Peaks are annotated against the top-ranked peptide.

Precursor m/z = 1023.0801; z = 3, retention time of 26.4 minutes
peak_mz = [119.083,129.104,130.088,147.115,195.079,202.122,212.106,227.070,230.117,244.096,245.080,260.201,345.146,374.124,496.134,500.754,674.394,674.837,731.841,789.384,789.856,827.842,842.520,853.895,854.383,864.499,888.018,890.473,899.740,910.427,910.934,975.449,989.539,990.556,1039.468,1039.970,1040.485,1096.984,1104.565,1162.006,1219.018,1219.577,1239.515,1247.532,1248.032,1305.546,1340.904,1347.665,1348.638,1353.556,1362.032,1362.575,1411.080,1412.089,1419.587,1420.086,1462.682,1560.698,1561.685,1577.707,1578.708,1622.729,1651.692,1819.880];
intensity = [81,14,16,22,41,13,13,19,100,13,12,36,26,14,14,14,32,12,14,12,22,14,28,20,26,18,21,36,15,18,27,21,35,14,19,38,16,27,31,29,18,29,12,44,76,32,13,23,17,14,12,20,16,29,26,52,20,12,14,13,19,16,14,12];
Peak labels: 230.117 (b2); 1248.032 (y21^2 M+1); 1420.086 (y24^2 M+1); 1247.532 (y21^2); 1039.970 (y17^2 M+1); 260.201 (y2); 890.473 (y7); 989.539 (y8); 674.394 (y5); 1104.565 (y9); 1219.577 (y10); 910.934 (y15^2 M+1); 1096.984 (y18^2); 1419.587 (y24^2); 345.146 (b3); 1347.665 (y11); 147.115 (y1); 853.895 (y14^2); 1462.682 (y12); 227.070 (int(DE-H2O)); 1578.708 (y13 M+1); 1039.468 (y17^2); 1219.018 (y20^2); 910.427 (y15^2); 130.088 (y1-NH3); 1411.080 (y24-NH3^2); 1353.556 (y23-NH3^2); 374.124 (int(EDE)); 731.841 (y12^2); 129.104 (y1-H2O); 212.106 (b2-H2O); 1577.707 (y13); 202.122 (a2); 244.096 (int(QD)); 245.080 (int(DE)); 1560.698 (y13-NH3)
Rank 1: TQDNDGDEDEELEDDQDDVTDREELK
Match confidence: 0.99
Other possibilities: none
Bond coverage: 18 of 25; Protein: Glutamate-rich WD repeat-containing protein 1 (l(2)09851, Q8SYL1); Species: Drosophila melanogaster; Measured neutral mass: 3066.218 Da; Stretches of unproven order: T1-Q2, N4-D5, D7-E8, T20-D21, R22-E24

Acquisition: The origin of the sample is Drosophila melanogaster. Recorded for this sample: strain: Schneider 2 (S2) cells; material: cultured cells; medium: Sf-900II serum-free medium. Enzyme used for proteolysis: trypsin.